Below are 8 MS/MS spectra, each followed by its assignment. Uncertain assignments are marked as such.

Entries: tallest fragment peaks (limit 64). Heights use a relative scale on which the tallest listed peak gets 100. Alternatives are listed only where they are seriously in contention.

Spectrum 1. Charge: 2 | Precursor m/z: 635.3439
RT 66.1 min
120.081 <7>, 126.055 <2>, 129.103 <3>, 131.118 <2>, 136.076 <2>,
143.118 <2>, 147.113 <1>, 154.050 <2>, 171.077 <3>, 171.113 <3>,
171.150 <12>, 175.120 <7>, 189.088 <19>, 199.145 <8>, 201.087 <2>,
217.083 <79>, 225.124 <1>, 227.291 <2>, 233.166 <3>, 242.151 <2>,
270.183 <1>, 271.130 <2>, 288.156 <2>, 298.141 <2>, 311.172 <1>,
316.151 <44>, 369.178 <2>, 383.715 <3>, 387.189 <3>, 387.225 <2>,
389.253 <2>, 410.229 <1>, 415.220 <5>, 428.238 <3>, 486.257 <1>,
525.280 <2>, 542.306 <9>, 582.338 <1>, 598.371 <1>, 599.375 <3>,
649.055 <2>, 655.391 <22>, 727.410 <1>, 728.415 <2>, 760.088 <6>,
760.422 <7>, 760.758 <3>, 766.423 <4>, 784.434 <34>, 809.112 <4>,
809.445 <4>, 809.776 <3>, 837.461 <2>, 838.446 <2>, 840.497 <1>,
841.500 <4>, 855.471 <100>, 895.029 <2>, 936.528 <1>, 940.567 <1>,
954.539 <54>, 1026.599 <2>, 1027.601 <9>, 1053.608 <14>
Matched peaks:
* 855.47 = y7
* 217.08 = b2
* 954.54 = y8
* 316.15 = b3
* 784.43 = y6
* 655.39 = y5
* 189.09 = a2
* 1053.61 = y9
* 171.15 = int. VV-CO
* 542.31 = y4
* 199.15 = int. VV
* 175.12 = y1
* 415.22 = b4
* 766.42 = y6-H2O
* 383.72 = y6-H2O^2
* 428.24 = y7^2
* 171.11 = int. VA
* 288.16 = a3
* 298.14 = b3-H2O
* 525.28 = y4-NH3
* 387.23 = a4
* 201.09 = int. AE
* 143.12 = int. VA-CO
* 838.45 = y7-NH3
* 837.46 = y7-H2O
* 389.25 = y3
* 936.53 = y8-H2O
* 270.18 = int. VVA
* 486.26 = b5
Sequences that fit:
1. SEVVAEIH[Oxidation]TLR - 90%
Share of listed intensity explained: 82%; Order not fixed by the main ion series: S1-E2, T9-L10

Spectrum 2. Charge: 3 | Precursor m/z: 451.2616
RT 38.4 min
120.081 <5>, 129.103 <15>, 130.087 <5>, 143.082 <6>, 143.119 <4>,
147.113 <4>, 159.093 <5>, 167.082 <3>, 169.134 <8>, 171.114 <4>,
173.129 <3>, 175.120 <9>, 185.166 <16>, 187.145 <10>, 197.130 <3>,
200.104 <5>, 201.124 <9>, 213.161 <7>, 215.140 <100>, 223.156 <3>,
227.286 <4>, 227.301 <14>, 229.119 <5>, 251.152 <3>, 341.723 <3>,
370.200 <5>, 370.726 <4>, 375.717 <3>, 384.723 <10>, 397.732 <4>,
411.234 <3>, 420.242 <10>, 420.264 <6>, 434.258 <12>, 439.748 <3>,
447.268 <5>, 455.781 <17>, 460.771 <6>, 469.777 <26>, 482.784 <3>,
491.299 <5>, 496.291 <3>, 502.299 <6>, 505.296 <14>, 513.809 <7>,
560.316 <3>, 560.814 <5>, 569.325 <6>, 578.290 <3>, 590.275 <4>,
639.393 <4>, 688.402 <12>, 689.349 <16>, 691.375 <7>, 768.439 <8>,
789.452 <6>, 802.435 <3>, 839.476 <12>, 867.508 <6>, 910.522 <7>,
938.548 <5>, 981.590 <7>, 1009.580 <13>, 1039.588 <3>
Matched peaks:
* 215.14 = y2
* 469.78 = b9^2
* 505.30 = b10^2
* 1009.58 = b10
* 434.26 = b8^2
* 384.72 = b7^2
* 201.12 = int. TV
* 768.44 = b7
* 981.59 = a10
* 867.51 = b8
* 143.08 = int. AA
* 569.33 = b11^2
* 460.77 = b9-H2O^2
* 560.81 = b11-NH3^2
* 938.55 = b9
* 200.10 = int. AQ
* 229.12 = int. VE
* 143.12 = int. VA-CO
* 639.39 = b6
* 171.11 = int. VA
* 173.13 = int. TV-CO
* 375.72 = b7-H2O^2
* 197.13 = y2-H2O
* 496.29 = b10-H2O^2
* 560.32 = b11-H2O^2
Sequences that fit:
1. GRKPTVEVAAQPV - 99%
Share of listed intensity explained: 51%; Cleavage: one end was not made by the enzyme; Order not fixed by the main ion series: G1-V6, P12-V13

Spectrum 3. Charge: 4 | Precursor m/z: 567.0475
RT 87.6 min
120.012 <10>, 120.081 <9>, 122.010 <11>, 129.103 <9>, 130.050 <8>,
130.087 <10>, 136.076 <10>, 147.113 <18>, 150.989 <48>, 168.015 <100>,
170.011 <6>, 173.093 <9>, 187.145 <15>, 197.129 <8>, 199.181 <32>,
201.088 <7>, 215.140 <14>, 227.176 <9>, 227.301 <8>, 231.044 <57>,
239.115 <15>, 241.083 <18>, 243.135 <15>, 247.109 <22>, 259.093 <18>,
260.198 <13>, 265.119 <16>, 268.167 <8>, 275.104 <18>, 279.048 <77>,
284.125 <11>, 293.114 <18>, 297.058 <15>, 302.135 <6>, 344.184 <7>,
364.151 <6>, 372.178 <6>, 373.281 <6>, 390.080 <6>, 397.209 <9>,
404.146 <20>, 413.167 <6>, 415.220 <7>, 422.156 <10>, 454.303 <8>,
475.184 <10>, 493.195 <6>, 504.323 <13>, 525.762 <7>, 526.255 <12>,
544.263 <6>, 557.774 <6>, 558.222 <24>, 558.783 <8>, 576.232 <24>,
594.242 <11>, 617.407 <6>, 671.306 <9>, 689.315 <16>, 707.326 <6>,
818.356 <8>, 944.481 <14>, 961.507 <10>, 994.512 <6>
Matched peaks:
* 199.18 = a2
* 147.11 = y1
* 187.15 = y3^2
* 944.48 = y8-NH3
* 504.32 = y4
* 260.20 = y2
* 130.09 = y1-NH3
* 961.51 = y8
* 129.10 = y1-H2O
* 120.08 = F immonium
* 227.18 = b2
* 617.41 = y5
* 373.28 = y3
* 994.51 = b9
Sequences that fit:
1. IITHPNFNGNT[Dehydrated]LDNDIMLIK - 35%

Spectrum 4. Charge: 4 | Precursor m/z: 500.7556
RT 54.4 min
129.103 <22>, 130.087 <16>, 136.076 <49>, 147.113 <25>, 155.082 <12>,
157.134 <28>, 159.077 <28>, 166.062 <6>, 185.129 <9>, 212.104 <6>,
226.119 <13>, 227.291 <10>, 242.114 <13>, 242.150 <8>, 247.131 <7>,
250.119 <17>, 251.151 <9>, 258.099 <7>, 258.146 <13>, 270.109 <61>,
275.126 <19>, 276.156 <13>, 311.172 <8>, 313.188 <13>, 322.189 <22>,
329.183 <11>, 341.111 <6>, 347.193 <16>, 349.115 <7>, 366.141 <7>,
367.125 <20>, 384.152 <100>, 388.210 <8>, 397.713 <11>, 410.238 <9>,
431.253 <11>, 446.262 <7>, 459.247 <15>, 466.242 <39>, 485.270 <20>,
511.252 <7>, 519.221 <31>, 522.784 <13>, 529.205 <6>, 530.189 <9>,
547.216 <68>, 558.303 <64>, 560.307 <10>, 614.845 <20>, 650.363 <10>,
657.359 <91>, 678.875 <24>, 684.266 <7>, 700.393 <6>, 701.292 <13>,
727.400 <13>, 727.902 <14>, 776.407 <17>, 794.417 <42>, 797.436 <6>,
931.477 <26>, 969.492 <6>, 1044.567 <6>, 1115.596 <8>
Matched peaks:
* 384.15 = b3
* 657.36 = y6
* 547.22 = b4
* 558.30 = y10^2
* 270.11 = b2
* 136.08 = Y immonium
* 794.42 = y7
* 466.24 = y8^2
* 519.22 = a4
* 157.13 = int. AI-CO
* 931.48 = y8
* 147.11 = y1
* 678.88 = y13^2
* 129.10 = y1-H2O
* 322.19 = int. AIH
* 614.85 = y11^2
* 367.13 = b3-NH3
* 485.27 = y14^3
* 275.13 = int. HH
* 776.41 = y7-H2O
* 130.09 = y1-NH3
* 347.19 = y3
* 459.25 = int. AIHH
* 727.90 = y14^2 iso1
* 276.16 = y2
* 313.19 = int. GAIA
* 242.11 = a2
* 727.40 = y14^2
* 522.78 = y9^2
* 226.12 = int. PGA
* 258.15 = y2-H2O
* 701.29 = b6
* 155.08 = int. PG
* 329.18 = y6^2
* 397.71 = y7^2
* 650.36 = y12^2
* 560.31 = y5
* 410.24 = int. PGAIA
* 185.13 = int. AI
* 530.19 = b4-NH3
* 251.15 = int. IH
* 242.15 = int. GAI
* 1115.60 = y10
* 388.21 = int. IHH
* 311.17 = int. PNV
* 511.25 = int. PNVAE
* 446.26 = y4
* 684.27 = b6-NH3
* 366.14 = b3-H2O
* 247.13 = int. HH-CO
* 212.10 = int. PN
* 529.21 = b4-H2O
* 1044.57 = y9
Sequences that fit:
1. [Delta:H(2)C(2)]-DQNYPGAIAIHHPNVAEK - 80%

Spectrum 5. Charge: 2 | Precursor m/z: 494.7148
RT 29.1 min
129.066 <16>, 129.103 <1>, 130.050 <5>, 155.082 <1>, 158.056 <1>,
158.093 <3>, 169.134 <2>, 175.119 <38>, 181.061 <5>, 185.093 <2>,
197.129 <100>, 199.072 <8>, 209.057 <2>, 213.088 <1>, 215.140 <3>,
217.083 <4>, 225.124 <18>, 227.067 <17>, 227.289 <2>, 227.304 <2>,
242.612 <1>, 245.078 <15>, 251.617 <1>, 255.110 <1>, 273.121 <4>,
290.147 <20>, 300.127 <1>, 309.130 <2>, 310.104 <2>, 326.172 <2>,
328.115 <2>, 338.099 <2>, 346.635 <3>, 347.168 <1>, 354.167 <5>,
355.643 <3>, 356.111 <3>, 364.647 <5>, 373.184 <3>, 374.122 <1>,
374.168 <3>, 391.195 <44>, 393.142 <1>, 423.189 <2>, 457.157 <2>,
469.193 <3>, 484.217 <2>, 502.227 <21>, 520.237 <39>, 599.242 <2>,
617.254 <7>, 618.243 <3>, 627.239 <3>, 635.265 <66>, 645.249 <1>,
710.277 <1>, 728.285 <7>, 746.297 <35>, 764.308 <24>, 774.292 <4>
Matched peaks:
* 635.27 = y5
* 391.20 = y3
* 520.24 = y4
* 175.12 = y1
* 746.30 = y6
* 502.23 = y4-H2O
* 290.15 = y2
* 225.12 = b2-H2O
* 227.07 = int. E[Dehydrated]D
* 245.08 = int. DE
* 199.07 = int. E[Dehydrated]D-CO
* 728.29 = y6-H2O
* 617.25 = y5-H2O
* 354.17 = b3
* 364.65 = y6-H2O^2
* 273.12 = y2-NH3
* 217.08 = int. TD
* 618.24 = y5-NH3
* 356.11 = int. E[Dehydrated]DE
* 469.19 = b4
* 158.09 = y1-NH3
* 215.14 = a2
* 374.17 = y3-NH3
* 373.18 = y3-H2O
* 338.10 = int. E[Dehydrated]DE-H2O
* 309.13 = y5-H2O^2
* 209.06 = int. E[Dehydrated]D-H2O
* 326.17 = a3
* 457.16 = int. E[Dehydrated]DET
* 251.62 = y4-H2O^2
Sequences that fit:
1. EIE[Dehydrated]DETDR - 50%
2. EIEDE[Dehydrated]TDR - 20%
3. E[Dehydrated]IEDETDR - 10%
4. EIED[Dehydrated]ETDR - 5%

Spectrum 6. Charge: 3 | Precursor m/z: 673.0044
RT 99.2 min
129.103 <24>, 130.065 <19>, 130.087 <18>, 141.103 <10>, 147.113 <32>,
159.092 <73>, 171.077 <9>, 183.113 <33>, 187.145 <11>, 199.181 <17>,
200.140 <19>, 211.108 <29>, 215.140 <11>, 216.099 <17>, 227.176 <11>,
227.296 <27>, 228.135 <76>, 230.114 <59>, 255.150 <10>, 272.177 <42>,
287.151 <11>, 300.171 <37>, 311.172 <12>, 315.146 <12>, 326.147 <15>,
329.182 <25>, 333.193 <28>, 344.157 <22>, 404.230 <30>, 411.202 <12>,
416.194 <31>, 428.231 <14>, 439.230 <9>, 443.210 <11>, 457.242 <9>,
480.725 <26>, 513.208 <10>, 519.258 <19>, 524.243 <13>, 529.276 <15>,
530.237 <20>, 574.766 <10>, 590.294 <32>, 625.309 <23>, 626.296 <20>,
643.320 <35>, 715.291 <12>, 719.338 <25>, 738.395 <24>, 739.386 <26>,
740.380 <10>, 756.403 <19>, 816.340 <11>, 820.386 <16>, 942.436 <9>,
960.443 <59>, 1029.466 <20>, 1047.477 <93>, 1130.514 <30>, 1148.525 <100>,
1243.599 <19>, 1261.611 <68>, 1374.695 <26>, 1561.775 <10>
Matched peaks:
* 1148.53 = y11
* 1047.48 = y10
* 228.14 = b2
* 159.09 = W immonium
* 1261.61 = y12
* 230.11 = int. TQ
* 960.44 = y9
* 272.18 = int. WL-CO
* 300.17 = int. WL
* 643.32 = b5
* 147.11 = y1
* 416.19 = int. TQW
* 404.23 = y3
* 1130.51 = y11-H2O
* 211.11 = b2-NH3
* 333.19 = y2
* 480.73 = y9^2
* 1374.70 = y13
* 739.39 = b6-NH3
* 329.18 = b3
* 129.10 = y1-H2O
* 738.40 = b6-H2O
* 625.31 = b5-H2O
* 344.16 = int. NTQ
* 626.30 = b5-NH3
* 530.24 = int. NTQW
* 1029.47 = y10-H2O
* 200.14 = a2
* 1243.60 = y12-H2O
* 756.40 = b6
* 130.09 = y1-NH3
* 199.18 = int. LL-CO
* 216.10 = int. NT
* 326.15 = int. NTQ-H2O
* 529.28 = int. TQWL
* 428.23 = int. QWL
* 524.24 = y10^2
* 311.17 = b3-H2O
* 315.15 = int. QW
* 215.14 = int. LT
* 443.21 = y8-H2O^2
* 227.18 = int. LL
* 187.15 = int. LT-CO
* 287.15 = int. QW-CO
* 574.77 = y11^2
* 457.24 = b4
* 942.44 = y9-H2O
* 439.23 = b4-H2O
Sequences that fit:
1. INTQWLLTSGTTEAN[Ammonia-loss]AWK - 65%

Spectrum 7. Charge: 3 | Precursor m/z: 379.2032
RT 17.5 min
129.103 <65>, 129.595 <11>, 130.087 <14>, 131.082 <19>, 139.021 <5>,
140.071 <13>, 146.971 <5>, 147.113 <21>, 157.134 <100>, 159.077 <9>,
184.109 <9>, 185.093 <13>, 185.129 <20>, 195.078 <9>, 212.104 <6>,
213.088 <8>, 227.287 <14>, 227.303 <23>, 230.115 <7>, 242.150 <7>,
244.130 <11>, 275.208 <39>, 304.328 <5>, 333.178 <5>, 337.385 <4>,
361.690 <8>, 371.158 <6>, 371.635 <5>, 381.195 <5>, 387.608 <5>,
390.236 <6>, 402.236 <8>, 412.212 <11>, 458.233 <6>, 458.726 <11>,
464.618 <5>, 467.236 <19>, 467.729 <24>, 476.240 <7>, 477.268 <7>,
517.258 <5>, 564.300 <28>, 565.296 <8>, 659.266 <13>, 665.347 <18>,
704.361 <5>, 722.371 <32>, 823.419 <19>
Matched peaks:
* 157.13 = a2
* 129.10 = y1-H2O
* 275.21 = y2
* 722.37 = y7
* 564.30 = y5
* 467.73 = y9-NH3^2
* 147.11 = y1
* 185.13 = b2
* 823.42 = y8
* 131.08 = int. TG-CO
* 467.24 = y9-H2O^2
* 665.35 = y6
* 130.09 = y1-NH3
* 412.21 = y8^2
* 244.13 = int. DK
* 129.60 = y2-NH3^2
* 159.08 = int. TG
* 361.69 = y7^2
* 242.15 = int. LQ
* 476.24 = y9^2
* 477.27 = y4
* 230.12 = int. QT
* 390.24 = y3
* 212.10 = int. QT-H2O
* 704.36 = y7-H2O
* 333.18 = y6^2
Sequences that fit:
1. ALQTGTSSDKK - 99%
Share of listed intensity explained: 74%; Cleavage: one end was not made by the enzyme; Order not fixed by the main ion series: A1-L2

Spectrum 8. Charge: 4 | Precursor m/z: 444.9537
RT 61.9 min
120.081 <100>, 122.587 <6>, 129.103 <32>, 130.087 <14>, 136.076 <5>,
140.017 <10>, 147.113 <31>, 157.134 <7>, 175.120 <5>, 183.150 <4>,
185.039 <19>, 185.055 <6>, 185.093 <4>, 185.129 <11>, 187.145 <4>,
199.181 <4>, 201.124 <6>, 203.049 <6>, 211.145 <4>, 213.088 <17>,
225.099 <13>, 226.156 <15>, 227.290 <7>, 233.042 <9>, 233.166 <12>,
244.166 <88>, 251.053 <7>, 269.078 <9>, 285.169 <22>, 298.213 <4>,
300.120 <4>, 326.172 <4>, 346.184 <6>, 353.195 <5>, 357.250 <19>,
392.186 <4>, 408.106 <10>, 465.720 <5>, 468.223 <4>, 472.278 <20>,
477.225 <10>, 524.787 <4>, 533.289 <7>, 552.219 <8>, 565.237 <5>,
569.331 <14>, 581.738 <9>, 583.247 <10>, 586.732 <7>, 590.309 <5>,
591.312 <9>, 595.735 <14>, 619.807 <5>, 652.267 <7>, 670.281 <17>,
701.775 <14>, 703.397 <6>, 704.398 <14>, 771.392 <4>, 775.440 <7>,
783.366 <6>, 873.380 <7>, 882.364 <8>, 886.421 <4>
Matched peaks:
* 120.08 = F immonium
* 244.17 = y2
* 129.10 = y1-H2O
* 147.11 = y1
* 285.17 = y5^2
* 472.28 = y4
* 357.25 = y3
* 213.09 = int. PD
* 226.16 = y2-H2O
* 569.33 = y5
* 130.09 = y1-NH3
* 595.74 = b10-H2O^2
* 701.78 = b12-H2O^2
* 225.10 = int. SH
* 408.11 = b3-H2O
* 552.22 = b9-H2O^2
* 251.05 = a2
* 873.38 = b7-H2O
* 201.12 = int. LS
* 122.59 = y2^2
* 353.20 = int. SHK
* 619.81 = y11^2
* 185.09 = int. SP
* 211.15 = int. LP
* 183.15 = int. LP-CO
* 771.39 = y7
* 468.22 = int. SHKD
* 300.12 = int. DSP
* 326.17 = int. PDL
* 886.42 = y8
Sequences that fit:
1. EC[Methylthio]FLSHKDDSPDLPK - 99%
Share of listed intensity explained: 65%; Organism: Bos taurus; Cleavage: one end was not made by the enzyme; Order not fixed by the main ion series: E1-L4, S5-K7, D9-S10

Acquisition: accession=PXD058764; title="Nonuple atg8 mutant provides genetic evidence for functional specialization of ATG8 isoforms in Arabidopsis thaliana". This sample is of Arabidopsis thaliana origin. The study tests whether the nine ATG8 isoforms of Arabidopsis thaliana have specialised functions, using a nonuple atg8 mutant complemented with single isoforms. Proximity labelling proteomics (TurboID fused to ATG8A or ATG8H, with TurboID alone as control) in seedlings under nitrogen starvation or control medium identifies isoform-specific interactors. Recorded for this sample: strain: Col-0; material: seedlings, 7-day-old; extract: streptavidin pull-down of biotinylated proteins, on-bead trypsin digest. Cleaved with trypsin. How were the spectra acquired? On Orbitrap Exploris 480, using HCD.